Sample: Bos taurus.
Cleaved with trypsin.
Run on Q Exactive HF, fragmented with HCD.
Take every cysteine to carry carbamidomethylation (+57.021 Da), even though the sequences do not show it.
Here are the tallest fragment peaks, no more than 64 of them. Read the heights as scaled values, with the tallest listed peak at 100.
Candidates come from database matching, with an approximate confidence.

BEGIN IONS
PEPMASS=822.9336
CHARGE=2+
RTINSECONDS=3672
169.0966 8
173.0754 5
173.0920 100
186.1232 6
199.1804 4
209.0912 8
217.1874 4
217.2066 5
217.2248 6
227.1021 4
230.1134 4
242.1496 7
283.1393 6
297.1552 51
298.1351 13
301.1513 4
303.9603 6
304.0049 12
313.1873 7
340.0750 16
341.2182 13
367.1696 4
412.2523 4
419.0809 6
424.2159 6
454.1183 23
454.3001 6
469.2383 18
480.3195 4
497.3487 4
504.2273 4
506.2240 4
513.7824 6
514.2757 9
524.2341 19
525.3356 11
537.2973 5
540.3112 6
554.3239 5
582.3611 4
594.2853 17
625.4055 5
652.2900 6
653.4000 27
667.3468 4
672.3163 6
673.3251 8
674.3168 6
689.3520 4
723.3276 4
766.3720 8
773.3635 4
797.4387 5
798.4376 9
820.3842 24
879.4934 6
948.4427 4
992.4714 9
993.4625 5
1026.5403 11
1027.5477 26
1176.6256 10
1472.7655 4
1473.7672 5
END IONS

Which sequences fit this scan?
LVQLAGAPEPAEPAQPG (prob. 99%)

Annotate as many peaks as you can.
173.0920 = y2; 297.1552 = int PAQ; 653.4000 = b7; 524.2341 = int PEPAE; 469.2383 = y5; 594.2853 = int PAEPAQ; 341.2182 = b3; 525.3356 = b5; 1176.6256 = b12; 992.4714 = y10; 766.3720 = y8; 242.1496 = int LAG; 313.1873 = int QLA; 879.4934 = b9; 283.1393 = y3-18; 454.3001 = b4; 652.2900 = y7-17; 625.4055 = a7; 1473.7672 = b15 isotope; 1472.7655 = b15; 301.1513 = y3; 582.3611 = b6; 412.2523 = int VQLA

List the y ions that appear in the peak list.
y2, y3, y5, y8 and y10.

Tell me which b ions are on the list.
b3, b4, b5, b6, b7, b9, b12 and b15.

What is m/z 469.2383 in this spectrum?
The identity of the m/z 469.2383 peak is y5: the last 5 residues (PAQPG), charge 1+.